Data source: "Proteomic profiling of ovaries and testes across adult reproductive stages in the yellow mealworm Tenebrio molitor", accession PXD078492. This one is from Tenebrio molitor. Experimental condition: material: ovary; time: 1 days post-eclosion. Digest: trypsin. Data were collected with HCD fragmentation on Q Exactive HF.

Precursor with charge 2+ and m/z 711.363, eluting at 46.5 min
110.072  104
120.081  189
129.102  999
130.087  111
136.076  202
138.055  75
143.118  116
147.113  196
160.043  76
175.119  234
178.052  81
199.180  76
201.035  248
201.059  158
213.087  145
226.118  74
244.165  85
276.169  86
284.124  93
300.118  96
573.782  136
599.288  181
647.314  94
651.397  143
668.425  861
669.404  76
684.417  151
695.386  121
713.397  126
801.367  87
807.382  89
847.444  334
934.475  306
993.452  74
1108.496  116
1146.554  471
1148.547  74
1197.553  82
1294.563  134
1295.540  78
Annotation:
y(1) 175.119
y(8) 847.444
y(9) 934.475
y(11) 1146.554
y(11)^2+ 573.782
y(12)^2+ 647.314
b(2) 276.169
int. PDS 300.118
immonium F 120.081
immonium Y 136.076
Sequence: KFPDSPGGVAYQR (0.90)
Mods: none; Molecular formula: C64H96N18O19; Intensity explained: 30%; Bond coverage: 5 of 12; Source protein: NADH dehydrogenase [ubiquinone] 1 beta subcomplex subunit 9 (GEV33_006017, A0A8J6LEU2)